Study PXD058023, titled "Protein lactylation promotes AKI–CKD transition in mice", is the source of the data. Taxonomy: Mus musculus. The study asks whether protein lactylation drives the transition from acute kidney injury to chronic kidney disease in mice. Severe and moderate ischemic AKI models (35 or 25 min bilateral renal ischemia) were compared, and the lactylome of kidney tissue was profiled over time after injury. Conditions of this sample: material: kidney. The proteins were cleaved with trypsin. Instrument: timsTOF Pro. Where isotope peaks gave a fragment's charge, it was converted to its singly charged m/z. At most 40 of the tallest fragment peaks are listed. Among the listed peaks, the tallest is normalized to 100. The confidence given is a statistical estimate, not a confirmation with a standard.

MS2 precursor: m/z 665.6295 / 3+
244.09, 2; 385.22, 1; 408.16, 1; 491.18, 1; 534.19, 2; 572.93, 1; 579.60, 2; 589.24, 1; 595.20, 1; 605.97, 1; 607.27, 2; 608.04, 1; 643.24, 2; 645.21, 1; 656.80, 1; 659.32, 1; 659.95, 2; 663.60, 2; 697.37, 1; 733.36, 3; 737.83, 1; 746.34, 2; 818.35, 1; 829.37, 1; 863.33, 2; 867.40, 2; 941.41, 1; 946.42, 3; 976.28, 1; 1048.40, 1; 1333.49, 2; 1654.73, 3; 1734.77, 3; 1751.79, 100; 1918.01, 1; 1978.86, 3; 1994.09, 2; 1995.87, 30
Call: NEPYENDGEK[hydroxyisobutyryl]GQYTHK, probability 40%; none of these, probability 60%
Neutral mass: 1993.867 Da
Fragment ions: [(244.09, "b2+"), (385.22, "y3+"), (659.32, "y5-NH3+"), (659.95, "prec-NH3+++"), (733.36, "y6+"), (737.83, "y12-NH3++"), (746.34, "y12++"), (867.40, "y14-H2O++"), (1048.40, "b9+"), (1654.73, "y13+"), (1734.77, "y14-NH3+"), (1751.79, "y14+")]